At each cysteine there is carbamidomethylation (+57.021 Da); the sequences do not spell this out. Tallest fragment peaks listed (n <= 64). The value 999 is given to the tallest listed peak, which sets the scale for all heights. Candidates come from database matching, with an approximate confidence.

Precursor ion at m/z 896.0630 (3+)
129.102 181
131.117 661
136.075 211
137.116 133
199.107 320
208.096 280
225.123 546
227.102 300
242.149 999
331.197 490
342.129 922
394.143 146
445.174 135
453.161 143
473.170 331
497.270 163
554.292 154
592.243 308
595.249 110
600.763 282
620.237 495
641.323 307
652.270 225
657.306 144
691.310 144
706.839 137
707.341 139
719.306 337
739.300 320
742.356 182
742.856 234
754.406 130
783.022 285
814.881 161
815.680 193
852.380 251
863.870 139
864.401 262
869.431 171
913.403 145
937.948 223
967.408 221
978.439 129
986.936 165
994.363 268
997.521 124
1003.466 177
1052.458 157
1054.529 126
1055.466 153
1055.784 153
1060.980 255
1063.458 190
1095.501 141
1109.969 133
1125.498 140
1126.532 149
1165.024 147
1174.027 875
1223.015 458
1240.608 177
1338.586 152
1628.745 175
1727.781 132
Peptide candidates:
1. IQPEDMFVCDINEKDISGPS[Phospho]PSK (99%)
Mods: phosphorylation on S20
Calculated mass: 2685.1703 Da
Bond coverage: 14 of 22
Neutral mass: 2685.167 Da
Fragment matches:
- y3, 331.197
- y5, 595.249
- y6, 652.270
- y7, 739.300
- y8, 852.380
- y9, 967.408
- y10, 1095.501
- y12, 1338.586
- y15++, 863.870
- y16++, 913.403
- y17++, 986.936
- y18++, 1052.458
- y19++, 1109.969
- y21++, 1223.015
- y21+++, 815.680
- b2, 242.149
- y1-H2O, 129.102
- y5-H3PO4, 497.270
- y6-H3PO4, 554.292
- y7-H3PO4, 641.323
- y8-H3PO4, 754.406
- y9-H3PO4, 869.431
- y10-H3PO4, 997.521
- y12-H3PO4, 1240.608
- y15-H3PO4, 1628.745
- y15-H3PO4++, 814.881
- y17-H3PO4++, 937.948
- y18-H3PO4++, 1003.466
- y19-H3PO4++, 1060.980
- y20-H3PO4++, 1125.498
- y21-H3PO4++, 1174.027
- b2-NH3, 225.123
- int PE-CO, 199.107
- int PE, 227.102
- int PED, 342.129
- int DMF, 394.143
- int PEDM, 473.170
- int PEDMF, 620.237
- int PEDMFV, 719.306

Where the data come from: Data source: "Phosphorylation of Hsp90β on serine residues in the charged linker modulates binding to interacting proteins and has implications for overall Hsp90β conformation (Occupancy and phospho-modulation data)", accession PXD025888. Origin (species): Homo sapiens. Mass spectrometer: Orbitrap Fusion.